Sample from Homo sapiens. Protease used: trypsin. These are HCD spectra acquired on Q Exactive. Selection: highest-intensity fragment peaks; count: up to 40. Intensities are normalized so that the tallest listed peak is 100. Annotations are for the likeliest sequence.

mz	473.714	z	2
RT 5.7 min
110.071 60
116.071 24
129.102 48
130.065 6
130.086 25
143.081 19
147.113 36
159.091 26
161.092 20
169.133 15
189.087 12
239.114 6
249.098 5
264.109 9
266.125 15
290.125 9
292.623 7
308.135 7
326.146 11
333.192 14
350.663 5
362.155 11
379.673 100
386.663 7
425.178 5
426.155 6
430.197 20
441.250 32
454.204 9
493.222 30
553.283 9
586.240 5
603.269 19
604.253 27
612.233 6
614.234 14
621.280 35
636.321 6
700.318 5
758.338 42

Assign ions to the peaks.
y1 (147.113) | y2 (333.192) | y3 (493.222) | y4 (621.280) | y5 (758.338) | y5(2+) (379.673) | y6(2+) (430.197) | b2 (189.087) | b3 (326.146) | b4 (454.204) | b5 (614.234) | y1-H2O (129.102) | y1-NH3 (130.086) | y4-H2O (603.269) | y4-NH3 (604.253) | b3-H2O (308.135) | a2 (161.092) | a5 (586.240) | int(TH) (239.114) | int(HQ) (266.125) | int(HQC(cam)) (426.155) | int(HQC(cam)W) (612.233) | H immonium (110.071) | W immonium (159.091)

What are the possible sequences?
  STHQC(cam)WK, probability 99%